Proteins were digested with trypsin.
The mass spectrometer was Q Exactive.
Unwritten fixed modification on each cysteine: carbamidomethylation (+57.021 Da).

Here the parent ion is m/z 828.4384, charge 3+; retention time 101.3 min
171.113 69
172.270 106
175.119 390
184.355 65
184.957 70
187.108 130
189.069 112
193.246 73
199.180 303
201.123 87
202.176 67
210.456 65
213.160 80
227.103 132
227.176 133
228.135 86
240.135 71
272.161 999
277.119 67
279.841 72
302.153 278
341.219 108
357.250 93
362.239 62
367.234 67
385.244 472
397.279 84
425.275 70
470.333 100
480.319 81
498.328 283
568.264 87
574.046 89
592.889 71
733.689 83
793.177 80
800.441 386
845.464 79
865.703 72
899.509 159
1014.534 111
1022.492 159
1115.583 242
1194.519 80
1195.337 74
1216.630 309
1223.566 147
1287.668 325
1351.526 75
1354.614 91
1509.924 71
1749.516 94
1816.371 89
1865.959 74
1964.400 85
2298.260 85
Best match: TGILLLNMGGPEATTDVHDFLLR
Chance of being right: 90%
Theoretical neutral mass: 2482.2890 Da
Share of listed intensity explained: 62%
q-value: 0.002
Order not fixed by the main ion series: T1-I3, L6-E12, H18-L22
Fragment assignments:
272.161 → b3
385.244 → b4
175.119 → y1
800.441 → y6
1287.668 → y11
1216.630 → y10
199.180 → internal IL-CO
498.328 → b5
1115.583 → y9
899.509 → y7
227.176 → internal IL
227.103 → internal PE
189.069 → internal MG
1014.534 → y8
341.219 → internal LLN
470.333 → a5
357.250 → a4
228.135 → internal LN
397.279 → internal GILL
480.319 → b5-H2O
171.113 → internal GI
367.234 → b4-H2O